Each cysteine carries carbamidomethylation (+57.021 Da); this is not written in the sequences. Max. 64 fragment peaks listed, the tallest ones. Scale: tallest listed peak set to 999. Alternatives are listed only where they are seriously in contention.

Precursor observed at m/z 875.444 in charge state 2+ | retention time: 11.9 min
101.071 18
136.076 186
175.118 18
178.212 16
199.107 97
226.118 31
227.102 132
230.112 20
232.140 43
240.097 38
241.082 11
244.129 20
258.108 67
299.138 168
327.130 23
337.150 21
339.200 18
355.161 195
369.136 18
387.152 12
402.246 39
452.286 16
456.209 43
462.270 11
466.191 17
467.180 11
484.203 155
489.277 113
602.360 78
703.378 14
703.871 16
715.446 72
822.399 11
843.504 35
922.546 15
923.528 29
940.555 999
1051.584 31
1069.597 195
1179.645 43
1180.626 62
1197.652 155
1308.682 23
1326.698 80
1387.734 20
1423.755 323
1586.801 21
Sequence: YYPEQEPQLLSGIGR (prob. 99%)
Modifications: none
Calculated mass: 1748.8733 Da
Share of listed intensity explained: 96%
Residues the ladder does not order: G12-I13
Peaks accounted for:
- imm(Q), 101.071
- imm(Y), 136.076
- y(1), 175.118
- internal PE-CO, 199.107
- internal PQ, 226.118
- internal PE, 227.102
- internal EQ-CO, 230.112
- y(2), 232.140
- internal EQ-H2O, 240.097
- internal EQ, 258.108
- a(2), 299.138
- b(2), 327.130
- internal PEQ-H2O, 337.150
- internal PQL, 339.200
- internal PEQ, 355.161
- internal EQE, 387.152
- y(4), 402.246
- internal PQLL, 452.286
- y(9)-NH3^2, 462.270
- internal PEQE, 484.203
- y(5), 489.277
- y(6), 602.360
- y(13)-H2O^2, 703.378
- y(13)-NH3^2, 703.871
- y(7), 715.446
- y(8), 843.504
- y(9)-H2O, 922.546
- y(9)-NH3, 923.528
- y(9), 940.555
- y(10)-H2O, 1051.584
- y(10), 1069.597
- y(11)-H2O, 1179.645
- y(11)-NH3, 1180.626
- y(11), 1197.652
- y(12)-H2O, 1308.682
- y(12), 1326.698
- y(13), 1423.755
- y(14), 1586.801

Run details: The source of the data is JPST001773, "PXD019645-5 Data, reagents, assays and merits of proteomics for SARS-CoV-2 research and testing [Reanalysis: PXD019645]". Proteins were digested with trypsin. Analysis was carried out on Orbitrap Fusion Lumos.